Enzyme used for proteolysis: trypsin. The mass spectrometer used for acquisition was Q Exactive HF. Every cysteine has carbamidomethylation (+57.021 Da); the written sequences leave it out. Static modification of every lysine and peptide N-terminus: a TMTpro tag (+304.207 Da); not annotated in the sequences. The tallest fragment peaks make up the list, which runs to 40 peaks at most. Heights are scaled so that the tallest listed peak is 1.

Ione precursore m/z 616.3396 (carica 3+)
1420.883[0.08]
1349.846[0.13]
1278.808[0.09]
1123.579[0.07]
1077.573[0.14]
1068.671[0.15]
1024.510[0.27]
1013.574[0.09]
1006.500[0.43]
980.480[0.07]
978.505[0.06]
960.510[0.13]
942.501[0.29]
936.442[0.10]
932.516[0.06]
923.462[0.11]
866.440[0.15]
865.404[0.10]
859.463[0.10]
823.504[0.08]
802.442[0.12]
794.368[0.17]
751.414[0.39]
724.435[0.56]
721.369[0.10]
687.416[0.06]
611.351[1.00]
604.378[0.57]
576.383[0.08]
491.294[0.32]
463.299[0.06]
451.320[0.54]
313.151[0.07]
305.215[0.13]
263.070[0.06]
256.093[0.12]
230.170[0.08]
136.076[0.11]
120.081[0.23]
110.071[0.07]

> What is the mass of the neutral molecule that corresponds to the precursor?
The calculation (m/z − 1.00728) × 3 returns 1845.997 Da.

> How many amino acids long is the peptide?
Peptide length = 10 residues.

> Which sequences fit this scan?
1. WLM(+15.99)DGTVLCK (prob. 99%)

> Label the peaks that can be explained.
int(M(+15.99)D) (263.070), whole tag (305.215), y(1)+ (451.320), a(1)+ (463.299), b(1)+ (491.294), a(2)+ (576.383), b(2)+ (604.378), y(2)+ (611.351), b(3)-CH4SO+ (687.416), y(3)+ (724.435), b(3)+ (751.414), b(4)-CH4SO+ (802.442), y(4)+ (823.504), b(5)-CH4SO+ (859.463), b(4)+ (866.440), b(5)+ (923.462), b(6)-CH4SO+ (960.510), b(6)-H2O+ (1006.500), b(6)+ (1024.510), b(7)+ (1123.579)

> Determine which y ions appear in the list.
y1, y2, y3 and y4.

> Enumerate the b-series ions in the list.
b1, b2, b3, b4, b5, b6 and b7.

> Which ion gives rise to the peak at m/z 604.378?
It is b(2)+ at m/z 604.378: the first 2 residues (WL), charge 1+.

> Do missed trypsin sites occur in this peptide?
None were missed.